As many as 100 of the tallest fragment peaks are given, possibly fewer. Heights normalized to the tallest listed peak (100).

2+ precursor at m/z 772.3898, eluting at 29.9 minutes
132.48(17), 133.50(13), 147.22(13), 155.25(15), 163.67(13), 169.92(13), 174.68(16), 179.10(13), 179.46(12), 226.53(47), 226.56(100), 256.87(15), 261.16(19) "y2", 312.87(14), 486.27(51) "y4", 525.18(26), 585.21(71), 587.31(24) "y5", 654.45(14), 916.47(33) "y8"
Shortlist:
* QGSNQLSLETPQNK 90%
Calculated monoisotopic mass: 1542.7638 Da | Precursor mass error: +0.8 ppm | Share of listed intensity explained: 24% | Cleavages seen: 4 of 13 | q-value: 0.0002 | Protein: NADH:ubiquinone oxidoreductase-like 20kDa subunit domain-containing protein (FOMPIDRAFT_1021681, S8EIC3) | Protein positions: 62-75 | Order taken from the database: Q1-L6, S7-E9, P11-Q12, N13-K14

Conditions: The sample originates from Fomitopsis pinicola. Proteins were cut into peptides with trypsin. Instrument of acquisition: Orbitrap Exploris 480.